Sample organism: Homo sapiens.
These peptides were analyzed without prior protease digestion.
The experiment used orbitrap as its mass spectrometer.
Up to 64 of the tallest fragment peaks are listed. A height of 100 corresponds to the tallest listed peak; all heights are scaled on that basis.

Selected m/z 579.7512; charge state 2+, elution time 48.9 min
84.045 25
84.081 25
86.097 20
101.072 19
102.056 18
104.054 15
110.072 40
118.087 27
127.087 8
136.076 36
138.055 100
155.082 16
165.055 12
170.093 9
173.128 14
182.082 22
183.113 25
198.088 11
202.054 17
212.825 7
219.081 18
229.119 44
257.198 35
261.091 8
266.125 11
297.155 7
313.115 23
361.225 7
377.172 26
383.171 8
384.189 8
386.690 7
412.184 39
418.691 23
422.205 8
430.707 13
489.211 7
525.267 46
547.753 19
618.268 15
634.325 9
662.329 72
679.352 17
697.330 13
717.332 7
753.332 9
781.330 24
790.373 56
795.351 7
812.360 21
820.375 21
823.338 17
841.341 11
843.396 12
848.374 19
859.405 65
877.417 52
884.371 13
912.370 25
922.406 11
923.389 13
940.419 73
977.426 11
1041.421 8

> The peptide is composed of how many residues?
9 residues in total.

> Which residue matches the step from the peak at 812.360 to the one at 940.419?
The interval measures 128.059 and matches glutamine (Q), residue mass 128.059.

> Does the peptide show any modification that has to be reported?
Yes - oxidation on M2.

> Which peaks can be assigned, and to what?
m/z 118.087: y1 +V
m/z 697.330: y5
m/z 812.360: y6 +D
m/z 940.419: y7 +Q
m/z 219.081: b2 +AM(ox)
m/z 618.268: b5 +QDR
m/z 781.330: b6 +Y
m/z 912.370: b7 +M
m/z 1041.421: b8 +E
m/z 229.119: y2-H2O
m/z 922.406: y7-H2O
m/z 923.389: y7-NH3
m/z 155.082: b2-CH4SO
m/z 717.332: b6-CH4SO
m/z 848.374: b7-CH4SO
m/z 753.332: a6
m/z 884.371: a7
m/z 547.753: parent-CH4SO(2+)
m/z 84.045: imm(E-H2O)
m/z 101.072: imm(Q)
m/z 102.056: imm(E)
m/z 104.054: imm(M)
m/z 136.076: imm(Y)

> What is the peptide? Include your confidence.
AM(ox)QDRYMEV, high

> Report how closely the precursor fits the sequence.
Expected m/z 579.7495; deviation +2.9 ppm.